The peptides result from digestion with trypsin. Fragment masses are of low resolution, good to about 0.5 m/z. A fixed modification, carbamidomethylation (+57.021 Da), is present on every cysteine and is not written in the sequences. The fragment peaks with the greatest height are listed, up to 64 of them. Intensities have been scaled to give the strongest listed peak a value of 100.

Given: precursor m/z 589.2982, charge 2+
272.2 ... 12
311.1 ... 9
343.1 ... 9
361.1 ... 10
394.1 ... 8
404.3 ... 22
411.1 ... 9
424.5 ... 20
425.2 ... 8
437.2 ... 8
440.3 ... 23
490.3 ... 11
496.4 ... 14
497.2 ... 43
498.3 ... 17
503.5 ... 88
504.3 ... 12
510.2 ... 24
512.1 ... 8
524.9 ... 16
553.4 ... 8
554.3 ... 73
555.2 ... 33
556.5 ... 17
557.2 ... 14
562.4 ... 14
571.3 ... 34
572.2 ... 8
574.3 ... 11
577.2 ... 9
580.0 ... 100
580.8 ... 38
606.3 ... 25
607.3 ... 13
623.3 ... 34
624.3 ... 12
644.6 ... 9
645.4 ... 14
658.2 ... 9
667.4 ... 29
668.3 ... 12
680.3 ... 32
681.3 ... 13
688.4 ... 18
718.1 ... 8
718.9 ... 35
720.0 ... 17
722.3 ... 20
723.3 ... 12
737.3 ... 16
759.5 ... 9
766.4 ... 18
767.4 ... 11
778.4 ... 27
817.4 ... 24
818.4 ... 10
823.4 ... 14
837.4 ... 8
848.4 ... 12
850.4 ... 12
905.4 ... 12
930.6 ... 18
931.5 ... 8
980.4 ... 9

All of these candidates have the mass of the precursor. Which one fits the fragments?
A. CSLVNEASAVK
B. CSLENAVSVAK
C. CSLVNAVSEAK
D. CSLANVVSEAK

Choose B, CSLENAVSVAK. Count of matched b and y ions: 6 for A, 8 for B, 6 for C and 4 for D.

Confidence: very high, 99%
Assignments: 404.3 y_4, 503.5 y_5, 574.3 y_6, 688.4 y_7, 817.4 y_8, 930.6 y_9, 361.1 b_3, 490.3 b_4, 343.1 b_3-H2O, 658.2 b_6-NH3, 580.0 precursor-H2O 2+, 504.3 y_5 isotope, 818.4 y_8 isotope, 931.5 y_9 isotope